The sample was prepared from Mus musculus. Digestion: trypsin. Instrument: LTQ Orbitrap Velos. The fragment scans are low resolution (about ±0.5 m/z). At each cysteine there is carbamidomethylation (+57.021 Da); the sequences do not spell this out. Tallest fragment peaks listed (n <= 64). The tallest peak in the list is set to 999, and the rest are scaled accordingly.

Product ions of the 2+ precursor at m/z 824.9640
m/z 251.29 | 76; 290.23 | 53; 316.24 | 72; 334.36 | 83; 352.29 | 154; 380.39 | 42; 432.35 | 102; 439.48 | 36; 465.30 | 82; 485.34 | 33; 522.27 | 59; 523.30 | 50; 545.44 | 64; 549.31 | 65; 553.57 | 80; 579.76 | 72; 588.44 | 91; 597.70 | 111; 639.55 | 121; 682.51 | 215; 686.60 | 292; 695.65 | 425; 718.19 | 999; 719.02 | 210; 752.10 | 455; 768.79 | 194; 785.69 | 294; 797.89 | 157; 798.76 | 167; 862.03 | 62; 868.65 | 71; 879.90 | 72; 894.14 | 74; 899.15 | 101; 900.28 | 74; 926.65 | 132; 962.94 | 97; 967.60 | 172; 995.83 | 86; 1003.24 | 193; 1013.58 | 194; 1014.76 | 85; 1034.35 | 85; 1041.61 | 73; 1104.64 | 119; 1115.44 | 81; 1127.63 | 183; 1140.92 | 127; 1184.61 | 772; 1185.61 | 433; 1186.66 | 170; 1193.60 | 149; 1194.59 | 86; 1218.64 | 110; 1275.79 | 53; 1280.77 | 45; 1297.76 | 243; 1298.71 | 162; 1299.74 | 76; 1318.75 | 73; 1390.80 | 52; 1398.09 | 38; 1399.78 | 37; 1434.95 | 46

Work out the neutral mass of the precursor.
1647.913 Da, from (m/z − 1.00728) × 2.

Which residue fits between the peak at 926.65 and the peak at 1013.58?
The distance between the peaks is 86.93, which fits the residue mass of serine (S), 87.03.

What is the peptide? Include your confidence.
#1 ITHLGNSLMHLTALK | confident

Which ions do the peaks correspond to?
334.36 [b3-H2O] | 352.29 [b3] | 432.35 [y4] | 465.30 [b4] | 522.27 [b5] | 545.44 [y5] | 682.51 [y6] | 695.65 [b13++] | 718.19 [y13++] | 752.10 [b14++] | 768.79 [y14++] | 926.65 [y8] | 967.60 [b9] | 1013.58 [y9] | 1014.76 [y9 13C] | 1104.64 [b10] | 1127.63 [y10] | 1184.61 [y11] | 1185.61 [y11 13C] | 1280.77 [y12-NH3] | 1297.76 [y12] | 1298.71 [y12 13C] | 1318.75 [b12] | 1434.95 [y13]

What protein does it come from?
Centrosomal protein of 72 kDa (Cep72, Q9D3R3), residues 42 to 56.

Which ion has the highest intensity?
m/z 718.19, ion y13++, the last 13 residues (HLGNSLMHLTALK), charge 2+.

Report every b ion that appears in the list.
b3, b4, b5, b9, b10, b12, b13 and b14.